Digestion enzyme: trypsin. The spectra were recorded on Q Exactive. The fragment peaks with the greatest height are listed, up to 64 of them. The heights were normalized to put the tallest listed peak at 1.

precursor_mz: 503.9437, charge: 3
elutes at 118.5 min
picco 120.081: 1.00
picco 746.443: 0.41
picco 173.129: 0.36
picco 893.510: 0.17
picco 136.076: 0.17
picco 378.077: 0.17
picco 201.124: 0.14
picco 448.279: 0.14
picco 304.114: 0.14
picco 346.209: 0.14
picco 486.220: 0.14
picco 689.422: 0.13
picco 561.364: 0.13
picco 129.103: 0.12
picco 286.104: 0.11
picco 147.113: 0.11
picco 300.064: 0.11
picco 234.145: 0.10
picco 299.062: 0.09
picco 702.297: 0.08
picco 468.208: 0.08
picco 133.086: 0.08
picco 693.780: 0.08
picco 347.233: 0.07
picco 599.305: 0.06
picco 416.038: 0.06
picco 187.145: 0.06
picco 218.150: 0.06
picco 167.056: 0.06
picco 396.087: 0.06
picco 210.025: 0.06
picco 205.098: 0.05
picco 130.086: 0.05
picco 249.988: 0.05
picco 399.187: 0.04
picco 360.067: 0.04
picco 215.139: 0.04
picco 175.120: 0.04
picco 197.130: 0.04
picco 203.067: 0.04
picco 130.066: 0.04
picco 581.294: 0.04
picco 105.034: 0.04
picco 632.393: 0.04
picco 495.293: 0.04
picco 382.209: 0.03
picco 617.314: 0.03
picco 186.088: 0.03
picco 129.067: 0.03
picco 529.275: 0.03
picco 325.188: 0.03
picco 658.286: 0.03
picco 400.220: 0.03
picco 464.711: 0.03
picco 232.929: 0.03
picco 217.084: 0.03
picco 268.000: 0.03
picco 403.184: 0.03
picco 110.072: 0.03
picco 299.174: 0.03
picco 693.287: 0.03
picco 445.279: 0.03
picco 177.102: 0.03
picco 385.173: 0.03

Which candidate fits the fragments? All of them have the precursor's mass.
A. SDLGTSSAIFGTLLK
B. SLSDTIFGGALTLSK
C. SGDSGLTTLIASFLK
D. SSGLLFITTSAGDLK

B
Totals of matched b and y ions: 3 for A, 12 for B, 1 for C and 1 for D.

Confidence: firm
Annotation: y1 147.11, y2 234.15, y3 347.23, y4 448.28, y5 561.36, y6 632.39, y7 689.42, y8 746.44, y9 893.51, b2 201.12, b4 403.18, b6 617.31, y1-H2O 129.10, y1-NH3 130.09, y10-NH3++ 495.29, b4-H2O 385.17, b5-H2O 486.22, b6-H2O 599.31, a2 173.13, int. GA 129.07, int. FG-CO 177.10, int. GGA 186.09, int. TI-CO 187.15, int. TI-H2O 197.13, int. SD 203.07, int. FG 205.10, int. TI 215.14, int. DT 217.08, int. SDT-H2O 286.10, int. GGAL 299.17, int. SDT 304.11, F immonium 120.08